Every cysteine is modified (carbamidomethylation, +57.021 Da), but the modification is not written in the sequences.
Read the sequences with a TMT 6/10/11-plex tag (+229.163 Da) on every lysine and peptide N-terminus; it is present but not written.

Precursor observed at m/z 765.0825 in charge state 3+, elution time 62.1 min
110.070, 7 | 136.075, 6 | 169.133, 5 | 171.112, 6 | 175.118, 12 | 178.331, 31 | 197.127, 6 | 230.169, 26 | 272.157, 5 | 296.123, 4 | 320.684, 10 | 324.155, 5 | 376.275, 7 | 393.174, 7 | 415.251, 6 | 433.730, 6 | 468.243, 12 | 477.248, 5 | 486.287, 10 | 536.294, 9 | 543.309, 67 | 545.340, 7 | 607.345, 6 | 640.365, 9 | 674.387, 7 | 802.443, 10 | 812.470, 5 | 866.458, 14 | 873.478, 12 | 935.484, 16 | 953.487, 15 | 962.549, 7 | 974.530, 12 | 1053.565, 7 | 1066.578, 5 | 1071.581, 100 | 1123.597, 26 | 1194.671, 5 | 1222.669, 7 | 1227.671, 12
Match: GQAGPPESLGVPTAQEASVLR
Probability: 99%
Modifications: only the fixed ones
Formula: C96[13C]4H166N27[15N]O33
Theoretical neutral mass: 2292.2277 Da
Mass error: -0.9 ppm
Share of listed intensity explained: 78%
Cleavages seen: 15 of 20
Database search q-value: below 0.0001
Protein: Nuclear receptor corepressor 2 (NCOR2, Q9Y618)
Protein positions: 1176-1196
Protein's organism: Homo sapiens
Neutral mass: 2292.226 Da
Identified fragments: 169.133 (VP-CO internal), 171.112 (LG internal), 175.118 (y1), 197.127 (VP internal), 230.169 (cleaved tag), 324.155 (PPE internal), 415.251 (b2), 486.287 (b3), 536.294 (y10++), 543.309 (b4), 545.340 (y5), 640.365 (b5), 674.387 (y6), 802.443 (y7), 866.458 (b7), 873.478 (y8), 935.484 (b8-H2O), 953.487 (b8), 974.530 (y9), 1053.565 (y10-H2O), 1066.578 (b9), 1071.581 (y10), 1123.597 (b10), 1194.671 (a11), 1222.669 (b11), 1227.671 (y12)

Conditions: Sample species: Homo sapiens. Sample details: material: cultured cells. The digesting enzyme was trypsin. Acquisition details: instrument Orbitrap Fusion Lumos, fragmentation HCD.